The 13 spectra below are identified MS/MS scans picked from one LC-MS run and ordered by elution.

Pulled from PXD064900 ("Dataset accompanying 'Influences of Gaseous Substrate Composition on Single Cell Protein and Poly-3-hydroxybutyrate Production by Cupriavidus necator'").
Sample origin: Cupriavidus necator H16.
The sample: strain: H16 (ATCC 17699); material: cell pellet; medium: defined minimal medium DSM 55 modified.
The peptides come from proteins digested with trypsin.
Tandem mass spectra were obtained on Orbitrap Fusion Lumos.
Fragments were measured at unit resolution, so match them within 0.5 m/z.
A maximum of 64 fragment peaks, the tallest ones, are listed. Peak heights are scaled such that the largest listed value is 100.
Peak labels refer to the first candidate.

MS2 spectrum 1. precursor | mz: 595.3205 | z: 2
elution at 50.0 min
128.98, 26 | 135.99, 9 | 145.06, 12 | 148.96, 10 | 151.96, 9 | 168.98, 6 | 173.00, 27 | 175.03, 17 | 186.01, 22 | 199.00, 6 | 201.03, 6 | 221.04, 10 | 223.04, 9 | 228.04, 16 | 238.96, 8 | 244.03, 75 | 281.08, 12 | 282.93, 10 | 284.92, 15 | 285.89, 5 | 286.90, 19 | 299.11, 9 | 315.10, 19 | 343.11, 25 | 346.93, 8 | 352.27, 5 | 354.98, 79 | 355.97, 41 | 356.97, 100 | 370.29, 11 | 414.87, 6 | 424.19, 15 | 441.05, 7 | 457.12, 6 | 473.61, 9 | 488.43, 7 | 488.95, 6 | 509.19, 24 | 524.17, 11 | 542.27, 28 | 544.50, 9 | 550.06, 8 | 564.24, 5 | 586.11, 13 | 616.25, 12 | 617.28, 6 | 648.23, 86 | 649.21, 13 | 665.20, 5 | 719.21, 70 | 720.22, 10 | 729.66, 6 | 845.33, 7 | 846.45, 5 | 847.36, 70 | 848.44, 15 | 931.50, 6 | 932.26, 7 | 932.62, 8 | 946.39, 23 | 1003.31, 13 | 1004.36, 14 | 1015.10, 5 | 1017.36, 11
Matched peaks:
- a2+, 145.06
- b2+, 173.00
- y1+, 175.03
- b3+, 244.03
- a4+, 315.10
- b4+, 343.11
- y8++, 424.19
- y9++, 473.61
- y10++, 509.19
- b6-H2O+, 524.17
- b6+, 542.27
- p-H2O++, 586.11
- y6+, 648.23
- y6+ isotope, 649.21
- y7+, 719.21
- y7+ isotope, 720.22
- y8+, 847.36
- y8+ isotope, 848.44
- y9+, 946.39
- y10+, 1017.36
First choice: TAAVKAPGFGDR, probability 99%

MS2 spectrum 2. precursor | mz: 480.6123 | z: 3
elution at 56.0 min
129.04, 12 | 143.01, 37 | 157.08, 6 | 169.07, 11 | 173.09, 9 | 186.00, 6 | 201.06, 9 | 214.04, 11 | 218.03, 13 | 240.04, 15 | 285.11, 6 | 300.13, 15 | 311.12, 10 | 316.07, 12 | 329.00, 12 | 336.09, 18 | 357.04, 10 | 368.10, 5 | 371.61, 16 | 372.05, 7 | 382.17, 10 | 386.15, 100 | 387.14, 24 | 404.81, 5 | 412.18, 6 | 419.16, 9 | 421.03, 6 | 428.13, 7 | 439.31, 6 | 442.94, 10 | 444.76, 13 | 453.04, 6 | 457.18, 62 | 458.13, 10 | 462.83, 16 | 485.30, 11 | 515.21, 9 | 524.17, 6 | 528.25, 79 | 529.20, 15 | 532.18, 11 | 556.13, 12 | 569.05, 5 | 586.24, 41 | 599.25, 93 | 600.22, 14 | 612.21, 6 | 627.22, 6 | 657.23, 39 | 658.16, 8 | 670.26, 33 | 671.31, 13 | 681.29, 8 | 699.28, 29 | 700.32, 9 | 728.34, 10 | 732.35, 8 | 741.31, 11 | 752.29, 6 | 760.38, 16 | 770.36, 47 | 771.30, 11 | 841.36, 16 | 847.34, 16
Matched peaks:
- y1-H2O+, 129.04
- y2-NH3+ or b4++, 201.06
- y2+, 218.03
- y7++, 300.13
- y8++, 336.09
- y4-H2O+, 368.10
- y9++, 371.61
- b4-H2O+, 382.17
- y4+, 386.15
- y4+ isotope, 387.14
- b9-H2O++, 412.18
- b9++, 421.03
- y10++, 428.13
- y5+, 457.18
- y5+ isotope, 458.13
- b5+, 515.21
- y6+, 528.25
- y6+ isotope, 529.20
- b6+, 586.24
- y7+, 599.25
- y7+ isotope, 600.22
- b14++, 612.21
- y8+, 670.26
- y8+ isotope, 671.31
- b7-H2O+, 681.29
- b7+, 699.28
- b7+ isotope, 700.32
- y9+, 741.31
- b8-H2O+, 752.29
- b8+, 770.36
- b8+ isotope, 771.30
- b9+, 841.36
First choice: ITKGDALAAAAAPAAK, probability 99%

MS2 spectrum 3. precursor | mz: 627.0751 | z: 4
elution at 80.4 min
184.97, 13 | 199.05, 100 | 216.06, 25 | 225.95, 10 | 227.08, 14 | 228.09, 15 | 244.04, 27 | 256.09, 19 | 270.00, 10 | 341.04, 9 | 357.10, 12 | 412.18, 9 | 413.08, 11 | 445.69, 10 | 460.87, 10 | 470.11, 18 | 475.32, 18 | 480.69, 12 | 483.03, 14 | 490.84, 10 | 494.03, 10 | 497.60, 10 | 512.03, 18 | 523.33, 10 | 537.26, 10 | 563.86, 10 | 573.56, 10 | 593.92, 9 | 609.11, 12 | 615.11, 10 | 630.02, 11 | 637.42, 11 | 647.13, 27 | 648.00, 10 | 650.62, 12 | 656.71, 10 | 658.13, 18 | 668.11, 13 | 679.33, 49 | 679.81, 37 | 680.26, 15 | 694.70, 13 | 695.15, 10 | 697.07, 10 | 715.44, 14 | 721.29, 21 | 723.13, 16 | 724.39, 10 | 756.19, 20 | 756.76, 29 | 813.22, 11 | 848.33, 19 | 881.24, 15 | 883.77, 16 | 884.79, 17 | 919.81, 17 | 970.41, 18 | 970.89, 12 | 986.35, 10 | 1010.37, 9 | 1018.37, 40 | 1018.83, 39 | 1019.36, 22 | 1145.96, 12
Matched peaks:
- a2+, 199.05
- b2+, 227.08
- b3+, 341.04
- b4+, 470.11
- y4+, 475.32
- y18+++ or y11++, 647.13
- y19+++, 679.33
- b7-H2O+ or y12++, 721.29
- y13++, 756.76
- y14++, 813.22
- y15++, 848.33
- y17++, 919.81
- y19++, 1018.37
First choice: IINEPTAAALAFGM(ox)DKNEKGDRK, probability 99%

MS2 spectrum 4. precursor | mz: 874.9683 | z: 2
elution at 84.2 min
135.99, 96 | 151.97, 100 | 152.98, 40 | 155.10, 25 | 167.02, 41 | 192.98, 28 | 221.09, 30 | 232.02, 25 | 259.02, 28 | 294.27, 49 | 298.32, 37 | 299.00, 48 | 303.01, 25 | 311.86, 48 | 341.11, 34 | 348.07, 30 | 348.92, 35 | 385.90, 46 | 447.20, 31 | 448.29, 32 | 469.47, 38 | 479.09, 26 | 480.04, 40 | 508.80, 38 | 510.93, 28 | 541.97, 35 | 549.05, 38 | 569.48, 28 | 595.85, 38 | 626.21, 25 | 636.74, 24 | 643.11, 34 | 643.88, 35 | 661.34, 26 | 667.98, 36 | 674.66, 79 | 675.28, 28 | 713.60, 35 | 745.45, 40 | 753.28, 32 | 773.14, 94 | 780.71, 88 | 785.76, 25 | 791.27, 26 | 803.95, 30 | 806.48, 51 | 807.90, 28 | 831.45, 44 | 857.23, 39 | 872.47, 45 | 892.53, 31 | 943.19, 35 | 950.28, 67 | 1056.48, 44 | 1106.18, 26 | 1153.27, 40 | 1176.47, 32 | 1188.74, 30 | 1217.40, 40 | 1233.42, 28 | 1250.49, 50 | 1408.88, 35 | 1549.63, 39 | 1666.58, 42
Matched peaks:
- y12++, 626.21
- y13++, 674.66
- b7-H2O+, 675.28
- b8+, 806.48
- y8+, 872.47
- y9+, 943.19
- y10+, 1056.48
- y11+, 1153.27
- y12+, 1250.49
First choice: TVSNPPPLANAQAIAER, probability 90%

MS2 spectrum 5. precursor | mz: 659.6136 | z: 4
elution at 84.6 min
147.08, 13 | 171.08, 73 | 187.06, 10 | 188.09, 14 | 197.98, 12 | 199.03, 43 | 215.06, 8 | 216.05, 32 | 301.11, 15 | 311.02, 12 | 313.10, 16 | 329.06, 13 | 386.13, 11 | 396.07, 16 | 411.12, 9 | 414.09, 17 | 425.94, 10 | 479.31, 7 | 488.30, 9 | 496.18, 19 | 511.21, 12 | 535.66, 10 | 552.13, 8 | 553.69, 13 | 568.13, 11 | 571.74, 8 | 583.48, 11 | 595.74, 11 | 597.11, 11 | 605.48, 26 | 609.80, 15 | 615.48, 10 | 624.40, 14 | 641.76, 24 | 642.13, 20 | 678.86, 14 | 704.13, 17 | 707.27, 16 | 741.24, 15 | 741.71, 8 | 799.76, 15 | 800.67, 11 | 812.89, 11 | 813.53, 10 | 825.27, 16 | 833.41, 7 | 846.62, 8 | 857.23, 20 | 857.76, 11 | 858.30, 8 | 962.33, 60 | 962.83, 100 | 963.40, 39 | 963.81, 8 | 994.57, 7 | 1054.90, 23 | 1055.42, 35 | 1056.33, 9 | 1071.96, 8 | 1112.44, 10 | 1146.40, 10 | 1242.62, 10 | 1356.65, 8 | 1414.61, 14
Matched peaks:
- y1+, 147.08
- a2+, 171.08
- b2+, 199.03
- b3+, 313.10
- a4+, 386.13
- b4-H2O+, 396.07
- b4+, 414.09
- y4+, 488.30
- y17+++, 609.80
- y18+++, 642.13
- y6+, 704.13
- y13++, 707.27
- y15++, 799.76
- y7+, 833.41
- y16++, 857.23
- y18++, 962.83
- y20++, 1055.42
- y10+, 1146.40
- y11-NH3+, 1242.62
- y12+, 1356.65
First choice: VVNTLGQPIDGKGPINAKETDVIEK, probability 99%

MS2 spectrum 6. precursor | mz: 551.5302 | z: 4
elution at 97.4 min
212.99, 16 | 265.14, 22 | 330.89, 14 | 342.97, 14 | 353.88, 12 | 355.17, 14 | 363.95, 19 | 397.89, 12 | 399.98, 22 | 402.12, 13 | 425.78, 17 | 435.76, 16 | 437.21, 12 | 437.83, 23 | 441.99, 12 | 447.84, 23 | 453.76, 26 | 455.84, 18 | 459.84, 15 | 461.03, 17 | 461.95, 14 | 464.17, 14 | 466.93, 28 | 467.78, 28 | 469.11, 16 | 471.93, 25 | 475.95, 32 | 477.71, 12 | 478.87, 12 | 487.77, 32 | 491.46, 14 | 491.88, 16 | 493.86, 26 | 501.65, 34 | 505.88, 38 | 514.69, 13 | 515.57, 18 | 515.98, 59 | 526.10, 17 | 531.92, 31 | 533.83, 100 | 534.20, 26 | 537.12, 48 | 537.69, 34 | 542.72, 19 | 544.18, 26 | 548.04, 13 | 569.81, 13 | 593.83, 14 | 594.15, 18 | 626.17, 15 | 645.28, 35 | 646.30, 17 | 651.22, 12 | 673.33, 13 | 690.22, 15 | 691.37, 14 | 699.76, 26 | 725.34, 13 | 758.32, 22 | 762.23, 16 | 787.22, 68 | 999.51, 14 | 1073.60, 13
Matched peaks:
- y3+, 402.12
- y8++, 501.65
- y4+, 515.98
- y9++, 537.12
- b4-H2O+, 544.18
- y14+++, 548.04
- y10++, 593.83
- y5+, 645.28
- y5+ isotope, 646.30
- y11++, 651.22
- y12++, 699.76
- y6+, 758.32
- b6-H2O+, 787.22
- y9+, 1073.60
First choice: EYLRENPDIADEIENKVR, probability 99%

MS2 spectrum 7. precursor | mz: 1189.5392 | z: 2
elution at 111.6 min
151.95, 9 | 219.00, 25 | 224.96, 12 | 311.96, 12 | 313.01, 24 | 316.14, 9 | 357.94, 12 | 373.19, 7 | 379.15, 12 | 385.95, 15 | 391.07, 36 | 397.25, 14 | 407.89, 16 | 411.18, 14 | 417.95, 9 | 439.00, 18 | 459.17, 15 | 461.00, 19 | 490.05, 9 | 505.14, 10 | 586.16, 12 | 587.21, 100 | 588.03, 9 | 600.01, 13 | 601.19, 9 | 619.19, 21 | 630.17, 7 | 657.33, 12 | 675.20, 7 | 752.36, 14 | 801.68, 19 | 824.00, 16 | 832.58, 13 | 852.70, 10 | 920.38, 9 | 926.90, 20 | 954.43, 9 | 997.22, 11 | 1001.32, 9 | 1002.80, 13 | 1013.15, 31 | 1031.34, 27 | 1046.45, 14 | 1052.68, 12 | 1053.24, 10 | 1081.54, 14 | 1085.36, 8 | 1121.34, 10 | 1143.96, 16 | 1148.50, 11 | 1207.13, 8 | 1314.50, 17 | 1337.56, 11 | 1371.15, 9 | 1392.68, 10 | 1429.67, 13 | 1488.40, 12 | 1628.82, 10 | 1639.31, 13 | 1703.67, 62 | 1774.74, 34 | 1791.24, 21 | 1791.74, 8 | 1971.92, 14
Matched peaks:
- y3-H2O+, 373.19
- y3+, 391.07
- b5-H2O+, 439.00
- y4+, 490.05
- b6-H2O+, 586.16
- y5+, 587.21
- y5+ isotope, 588.03
- b7-H2O+, 657.33
- b7+, 675.20
- y8-H2O+, 920.38
- b10-H2O+, 1046.45
- y9+, 1085.36
- b11+, 1121.34
- y12+, 1314.50
- y15+, 1703.67
- y16+, 1774.74
- b17+, 1791.74
First choice: ATIGNM(ox)APEYGATM(ox)GFFPVDEK, probability 90%

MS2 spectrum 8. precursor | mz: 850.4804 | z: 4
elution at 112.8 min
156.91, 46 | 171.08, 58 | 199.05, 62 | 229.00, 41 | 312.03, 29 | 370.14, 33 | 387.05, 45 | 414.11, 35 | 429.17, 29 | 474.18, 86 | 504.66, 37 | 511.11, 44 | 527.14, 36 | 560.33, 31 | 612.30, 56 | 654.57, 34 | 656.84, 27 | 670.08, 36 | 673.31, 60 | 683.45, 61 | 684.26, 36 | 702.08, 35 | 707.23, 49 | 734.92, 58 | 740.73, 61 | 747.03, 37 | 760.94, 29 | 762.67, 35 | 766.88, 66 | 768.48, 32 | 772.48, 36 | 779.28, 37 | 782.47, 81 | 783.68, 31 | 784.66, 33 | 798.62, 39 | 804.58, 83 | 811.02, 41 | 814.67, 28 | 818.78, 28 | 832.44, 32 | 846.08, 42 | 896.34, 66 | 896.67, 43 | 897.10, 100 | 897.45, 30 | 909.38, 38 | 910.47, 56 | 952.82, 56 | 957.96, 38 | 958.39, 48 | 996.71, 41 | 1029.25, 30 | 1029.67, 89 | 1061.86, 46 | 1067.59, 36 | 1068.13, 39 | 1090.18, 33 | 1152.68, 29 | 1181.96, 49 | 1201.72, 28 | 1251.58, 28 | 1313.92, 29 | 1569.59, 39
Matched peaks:
- a2+, 171.08
- b2+, 199.05
- b4+, 414.11
- y6+, 612.30
- y7+, 683.45
- y7+ isotope, 684.26
- y8+, 782.47
- p-H2O++++, 846.08
- y26+++, 896.67
- y9+, 910.47
- y28+++, 958.39
- y30+++, 1029.67
- y31+++, 1067.59
- y11+, 1152.68
- y23++, 1181.96
- y12+ or a13+, 1251.58
First choice: VVNTLGQPIDGKGPINAKETDVIEKVAPGVIAR, probability 99%

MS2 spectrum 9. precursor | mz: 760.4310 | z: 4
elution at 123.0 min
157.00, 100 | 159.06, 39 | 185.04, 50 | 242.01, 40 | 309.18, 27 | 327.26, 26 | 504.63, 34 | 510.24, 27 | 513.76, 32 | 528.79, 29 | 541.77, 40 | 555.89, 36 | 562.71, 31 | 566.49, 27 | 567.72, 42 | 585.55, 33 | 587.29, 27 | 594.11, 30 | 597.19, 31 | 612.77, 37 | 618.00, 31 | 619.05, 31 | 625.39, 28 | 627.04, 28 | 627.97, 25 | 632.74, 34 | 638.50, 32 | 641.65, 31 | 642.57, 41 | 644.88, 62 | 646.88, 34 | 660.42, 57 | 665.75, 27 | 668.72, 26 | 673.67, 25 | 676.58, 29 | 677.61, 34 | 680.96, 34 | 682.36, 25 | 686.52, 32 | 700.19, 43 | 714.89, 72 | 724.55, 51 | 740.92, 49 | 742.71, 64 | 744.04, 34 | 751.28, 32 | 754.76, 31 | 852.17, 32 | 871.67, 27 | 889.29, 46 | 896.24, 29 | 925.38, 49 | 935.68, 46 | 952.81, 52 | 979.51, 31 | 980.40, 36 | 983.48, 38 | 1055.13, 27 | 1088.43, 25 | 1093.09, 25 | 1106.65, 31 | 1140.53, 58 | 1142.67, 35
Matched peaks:
- a2+, 157.00
- b2+, 185.04
- b3+, 242.01
- a4+, 327.26
- y19++, 896.24
- y20++, 925.38
- b10+, 979.51
- b22++, 1055.13
- y12+, 1140.53
First choice: ALGLDPAKVNPNGSGISLGHPIGATGALITVK, probability 90%

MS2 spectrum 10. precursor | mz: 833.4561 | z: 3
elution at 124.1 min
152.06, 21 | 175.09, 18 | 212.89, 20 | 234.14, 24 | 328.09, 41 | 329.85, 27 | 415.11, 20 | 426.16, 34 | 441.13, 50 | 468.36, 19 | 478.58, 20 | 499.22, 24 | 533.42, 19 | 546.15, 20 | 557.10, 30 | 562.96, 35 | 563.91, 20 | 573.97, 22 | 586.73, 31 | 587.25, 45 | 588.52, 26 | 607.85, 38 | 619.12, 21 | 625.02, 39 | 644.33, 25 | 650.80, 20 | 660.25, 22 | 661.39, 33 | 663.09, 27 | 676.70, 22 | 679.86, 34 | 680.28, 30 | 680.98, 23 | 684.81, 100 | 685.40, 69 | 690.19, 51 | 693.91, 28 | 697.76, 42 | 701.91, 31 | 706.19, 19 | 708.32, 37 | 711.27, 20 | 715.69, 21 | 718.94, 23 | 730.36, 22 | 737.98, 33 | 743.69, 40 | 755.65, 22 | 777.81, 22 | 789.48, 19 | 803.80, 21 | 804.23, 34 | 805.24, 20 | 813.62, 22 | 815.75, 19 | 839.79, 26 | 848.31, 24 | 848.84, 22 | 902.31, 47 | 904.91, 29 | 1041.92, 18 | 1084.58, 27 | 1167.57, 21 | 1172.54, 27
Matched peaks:
- y2+, 234.14
- y11++, 587.25
- y6-NH3+, 644.33
- y6+, 661.39
- y13++, 684.81
- b6+, 690.19
- b15++, 813.62
- y16++, 848.31
- b8+, 902.31
- y17++, 904.91
- y11+, 1172.54
First choice: M(ox)KDDAIIVLDPVNQGVIKDALSK, probability 90%

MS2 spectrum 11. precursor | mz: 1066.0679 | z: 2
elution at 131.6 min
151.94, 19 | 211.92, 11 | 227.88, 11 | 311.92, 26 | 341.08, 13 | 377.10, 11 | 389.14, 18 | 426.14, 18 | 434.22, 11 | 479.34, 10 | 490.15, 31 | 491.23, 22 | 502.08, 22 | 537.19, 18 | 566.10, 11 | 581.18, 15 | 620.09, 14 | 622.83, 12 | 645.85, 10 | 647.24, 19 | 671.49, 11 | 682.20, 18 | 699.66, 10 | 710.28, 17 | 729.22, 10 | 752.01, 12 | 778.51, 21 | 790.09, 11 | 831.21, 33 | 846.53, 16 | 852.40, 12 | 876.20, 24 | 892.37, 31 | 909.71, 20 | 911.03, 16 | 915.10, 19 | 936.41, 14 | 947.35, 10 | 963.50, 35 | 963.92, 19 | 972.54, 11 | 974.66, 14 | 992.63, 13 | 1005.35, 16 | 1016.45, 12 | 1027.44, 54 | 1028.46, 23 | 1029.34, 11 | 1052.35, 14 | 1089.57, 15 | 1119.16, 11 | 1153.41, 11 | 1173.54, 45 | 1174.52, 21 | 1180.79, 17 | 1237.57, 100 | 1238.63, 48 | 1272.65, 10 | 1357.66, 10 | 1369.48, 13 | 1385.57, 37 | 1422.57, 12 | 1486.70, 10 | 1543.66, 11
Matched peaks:
- b3+, 341.08
- y4+, 490.15
- b7-H2O+, 729.22
- y7+, 831.21
- b8-H2O+, 876.20
- y9+, 1027.44
- y9+ isotope, 1028.46
- y11+, 1237.57
- y11+ isotope, 1238.63
First choice: LVQTM(ox)GTFPLPVEVIPM(ox)AR, probability 90%

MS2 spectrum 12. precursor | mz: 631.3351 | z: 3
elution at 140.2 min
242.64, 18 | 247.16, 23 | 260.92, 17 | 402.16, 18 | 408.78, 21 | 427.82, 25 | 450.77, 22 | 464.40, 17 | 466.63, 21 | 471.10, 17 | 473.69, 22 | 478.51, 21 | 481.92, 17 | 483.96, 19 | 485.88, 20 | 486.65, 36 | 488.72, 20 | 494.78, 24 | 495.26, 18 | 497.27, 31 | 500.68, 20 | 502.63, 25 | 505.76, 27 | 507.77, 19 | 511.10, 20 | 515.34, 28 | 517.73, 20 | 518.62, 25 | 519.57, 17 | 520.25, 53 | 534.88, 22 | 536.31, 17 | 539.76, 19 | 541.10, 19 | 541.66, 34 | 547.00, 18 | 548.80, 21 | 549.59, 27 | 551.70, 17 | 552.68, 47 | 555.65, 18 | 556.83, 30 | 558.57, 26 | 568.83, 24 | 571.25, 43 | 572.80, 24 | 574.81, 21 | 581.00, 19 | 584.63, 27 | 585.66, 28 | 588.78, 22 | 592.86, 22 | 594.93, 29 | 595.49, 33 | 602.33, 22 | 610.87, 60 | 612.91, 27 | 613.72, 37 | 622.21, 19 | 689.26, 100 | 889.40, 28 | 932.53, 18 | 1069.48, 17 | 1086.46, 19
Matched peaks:
- y3+, 402.16
- y4-H2O+, 497.27
- y9++ or b9++, 502.63
- y4+, 515.34
- b10++ or y10++, 552.68
- y5+, 602.33
- y6+ or b13++, 689.26
- y8+ or b8+, 889.40
First choice: VPPEFFATNTVSSLLNR, probability 90%

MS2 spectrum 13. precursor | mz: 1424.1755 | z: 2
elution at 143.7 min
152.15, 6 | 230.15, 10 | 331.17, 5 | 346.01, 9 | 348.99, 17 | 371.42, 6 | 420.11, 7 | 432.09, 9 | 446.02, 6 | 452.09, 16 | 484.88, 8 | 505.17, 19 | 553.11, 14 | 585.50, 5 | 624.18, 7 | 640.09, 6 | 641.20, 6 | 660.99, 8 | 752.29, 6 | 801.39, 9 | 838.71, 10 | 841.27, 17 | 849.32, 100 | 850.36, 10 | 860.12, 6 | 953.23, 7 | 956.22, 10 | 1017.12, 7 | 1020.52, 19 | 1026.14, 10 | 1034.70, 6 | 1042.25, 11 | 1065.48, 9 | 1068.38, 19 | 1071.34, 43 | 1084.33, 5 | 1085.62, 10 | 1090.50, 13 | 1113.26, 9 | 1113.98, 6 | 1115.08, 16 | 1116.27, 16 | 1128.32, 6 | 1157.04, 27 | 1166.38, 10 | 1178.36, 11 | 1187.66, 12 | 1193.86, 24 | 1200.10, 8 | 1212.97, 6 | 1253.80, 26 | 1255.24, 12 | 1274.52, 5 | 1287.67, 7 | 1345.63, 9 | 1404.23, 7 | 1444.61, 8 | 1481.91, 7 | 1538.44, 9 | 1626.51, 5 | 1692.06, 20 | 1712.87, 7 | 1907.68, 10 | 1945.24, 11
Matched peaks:
- y4+, 452.09
- y5+, 553.11
- y7+, 752.29
- y8+, 849.32
- y8+ isotope, 850.36
- b9-NH3+, 953.23
- b10+, 1071.34
- y11+, 1090.50
- b11+, 1128.32
- y13+, 1274.52
- y14+, 1345.63
- y15+, 1444.61
- b16-H2O+, 1626.51
First choice: (pyro)-QAIDDDSNQTGQM(ox)VAALAGLPQATFASK, probability 90%